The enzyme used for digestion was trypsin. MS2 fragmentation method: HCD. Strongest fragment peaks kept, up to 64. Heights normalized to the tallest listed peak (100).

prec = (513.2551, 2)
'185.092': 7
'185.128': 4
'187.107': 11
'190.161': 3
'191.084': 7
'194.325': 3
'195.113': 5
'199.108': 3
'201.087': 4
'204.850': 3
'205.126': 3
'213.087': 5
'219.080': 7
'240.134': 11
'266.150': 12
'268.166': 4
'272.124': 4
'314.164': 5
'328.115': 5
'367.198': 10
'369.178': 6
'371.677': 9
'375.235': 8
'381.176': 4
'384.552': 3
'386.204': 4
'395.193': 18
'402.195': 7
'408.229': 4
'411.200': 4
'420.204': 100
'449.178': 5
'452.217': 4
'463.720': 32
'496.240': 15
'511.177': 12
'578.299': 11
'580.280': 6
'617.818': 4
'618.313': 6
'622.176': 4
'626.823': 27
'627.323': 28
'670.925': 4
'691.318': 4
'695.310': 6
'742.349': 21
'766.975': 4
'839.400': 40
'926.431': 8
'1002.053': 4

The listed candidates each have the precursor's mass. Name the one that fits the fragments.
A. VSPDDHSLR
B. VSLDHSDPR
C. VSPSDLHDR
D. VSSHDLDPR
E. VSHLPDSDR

Final answer: A, VSPDDHSLR. Compare the matched b and y ions: 10 for A, 5 for B, 7 for C, 6 for D and 5 for E.

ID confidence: 0.99
Peaks accounted for:
ion	m/z
internal SP	185.092
b(2)	187.107
internal PD	213.087
b(3)-H2O	266.150
y(5)^2	314.164
internal PDD	328.115
y(6)^2	371.677
y(3)	375.235
b(4)-H2O	381.176
y(7)-H2O^2	411.200
y(7)^2	420.204
y(8)^2	463.720
y(5)	627.323
y(6)	742.349
y(7)	839.400
y(8)	926.431